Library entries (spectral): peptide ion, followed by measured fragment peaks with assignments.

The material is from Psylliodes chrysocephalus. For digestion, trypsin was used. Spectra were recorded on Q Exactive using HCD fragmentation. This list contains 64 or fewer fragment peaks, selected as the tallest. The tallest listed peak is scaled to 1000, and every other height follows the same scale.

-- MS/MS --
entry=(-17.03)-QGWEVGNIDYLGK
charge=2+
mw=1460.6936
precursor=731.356
#m/z;相対強度;帰属
879.457;1000;y8
355.140;865;b3
484.182;671;b4
199.180;562;
316.129;497;int WE
159.092;465;immonium W
187.087;421;
227.175;394;
204.134;373;y2
327.144;332;a3
120.081;332;
978.525;295;y9
317.218;284;y3
1234.687;242;
136.076;216;immonium Y
595.310;201;y5
480.282;198;y4
129.102;190;y1-H2O
169.133;184;
197.128;179;
147.113;176;y1
299.102;157;
1105.644;152;
346.179;150;
456.187;146;a4
1047.536;139;
356.218;130;
130.065;121;
102.055;119;immonium E
958.576;118;
563.244;114;
708.393;113;y6
822.436;112;y7
243.133;103;
618.364;100;
920.440;95;
617.360;92;
201.123;89;
337.128;85;b3-H2O
583.245;83;b5
110.072;83;
676.327;82;
228.135;81;int NI
537.247;81;
248.161;80;
215.139;75;
844.538;74;
130.086;72;y1-NH3
249.123;71;
186.124;70;y2-H2O
400.180;70;int EVGN
600.326;70;
757.415;70;
245.130;70;
489.303;69;
659.309;69;
392.181;69;int IDY
200.139;67;int NI-CO
957.577;67;
867.399;67;b8
862.433;63;y8-NH3
373.148;62;int GWE
358.216;62;
183.113;61;
Estimated probability: 99%

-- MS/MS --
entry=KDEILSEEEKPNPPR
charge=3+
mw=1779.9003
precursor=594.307
#m/z;相対強度;帰属
580.321;1000;y5
129.102;780;
588.625;382;prec-NH3^3
591.788;311;y10^2
537.739;302;
826.908;301;y14^2
569.299;290;
503.201;269;
648.328;261;y11^2
572.274;244;
175.119;235;y1
290.663;224;y5^2
754.416;221;
369.225;136;y3
199.181;130;int IL-CO
147.112;124;
769.892;117;y13^2+i
799.385;99;
705.378;96;
769.396;92;y13^2
1073.493;90;b9
358.160;88;int DEI
136.076;86;
227.174;85;int IL
585.327;84;
498.267;82;
226.119;80;b2-H2O
501.295;79;
789.847;72;
354.713;71;y6^2
790.361;64;
571.341;62;
143.119;62;
320.126;62;
155.396;61;
1070.806;61;
598.125;59;
244.128;58;b2
Estimated probability: 99%